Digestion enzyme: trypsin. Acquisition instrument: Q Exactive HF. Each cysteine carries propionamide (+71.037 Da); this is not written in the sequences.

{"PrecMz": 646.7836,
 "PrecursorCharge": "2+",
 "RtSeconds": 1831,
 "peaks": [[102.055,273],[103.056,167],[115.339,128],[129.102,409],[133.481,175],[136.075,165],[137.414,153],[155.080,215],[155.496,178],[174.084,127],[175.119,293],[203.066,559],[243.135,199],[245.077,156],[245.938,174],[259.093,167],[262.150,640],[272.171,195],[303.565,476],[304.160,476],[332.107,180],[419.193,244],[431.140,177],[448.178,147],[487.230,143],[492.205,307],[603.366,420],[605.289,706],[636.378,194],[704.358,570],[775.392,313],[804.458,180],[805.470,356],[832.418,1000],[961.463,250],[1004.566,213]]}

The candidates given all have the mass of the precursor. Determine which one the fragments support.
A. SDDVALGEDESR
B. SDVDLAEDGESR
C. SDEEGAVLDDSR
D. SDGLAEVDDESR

C
Matching the b and y ions to the spectrum gives 3 for A, 3 for B, 10 for C and 3 for D.

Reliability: very strong
Fragment matches: {"102.06": "E immonium", "175.12": "y1", "203.07": "b2", "245.08": "internal DE", "259.09": "internal EE", "262.15": "y2", "332.11": "b3", "431.14": "internal DEEG", "492.21": "y4", "605.29": "y5", "704.36": "y6", "775.39": "y7", "832.42": "y8", "961.46": "y9"}